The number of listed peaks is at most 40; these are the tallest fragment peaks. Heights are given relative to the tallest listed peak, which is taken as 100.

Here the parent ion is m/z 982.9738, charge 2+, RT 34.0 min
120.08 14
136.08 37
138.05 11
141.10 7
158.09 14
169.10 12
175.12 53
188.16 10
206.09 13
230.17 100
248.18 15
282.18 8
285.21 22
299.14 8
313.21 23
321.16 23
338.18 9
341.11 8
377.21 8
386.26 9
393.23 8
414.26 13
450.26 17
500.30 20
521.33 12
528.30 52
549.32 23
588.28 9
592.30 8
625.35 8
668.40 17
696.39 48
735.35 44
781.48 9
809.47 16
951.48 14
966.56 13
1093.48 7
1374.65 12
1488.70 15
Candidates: {"[TMT6plex]-M[Oxidation]TNPAIQNDFSYYR": "90%"}
Mods: a TMT 6/10/11-plex tag on the N-terminus and oxidation on M1 | Elemental formula: C84[13C]4H130N21[15N]O27S | Monoisotopic mass: 1963.9301 Da | Share of listed intensity explained: 62% | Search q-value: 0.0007 | From protein: Fam49b protein (Cyrib, B2GUZ9) | Location: 147-160 | Protein's organism: Rattus norvegicus | Measured neutral mass: 1963.933 Da
Assignments:
120.08,imm(F)
136.08,imm(Y)
158.09,y1-NH3
175.12,y1
230.17,intact tag
282.18,PAI internal
321.16,y2-NH3
338.18,y2
377.21,b1
414.26,b2-CH4SO
450.26,a2
528.30,b3-CH4SO
588.28,y4
592.30,b3
625.35,b4-CH4SO
696.39,b5-CH4SO
735.35,y5
809.47,b6-CH4SO

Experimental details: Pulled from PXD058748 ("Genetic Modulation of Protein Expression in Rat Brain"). The sample comes from Rattus norvegicus. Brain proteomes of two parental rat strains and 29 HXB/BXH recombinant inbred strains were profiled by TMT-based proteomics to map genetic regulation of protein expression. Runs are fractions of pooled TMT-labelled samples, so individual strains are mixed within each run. Whole brain lysed in urea, Lys-C and trypsin digestion, 11-plex or 16-plex TMT labelling, offline basic reversed-phase fractionation, acidic LC-MS/MS on Orbitrap Fusion. Enzyme used for proteolysis: trypsin. The instrument was Orbitrap Fusion, and the fragmentation method was HCD.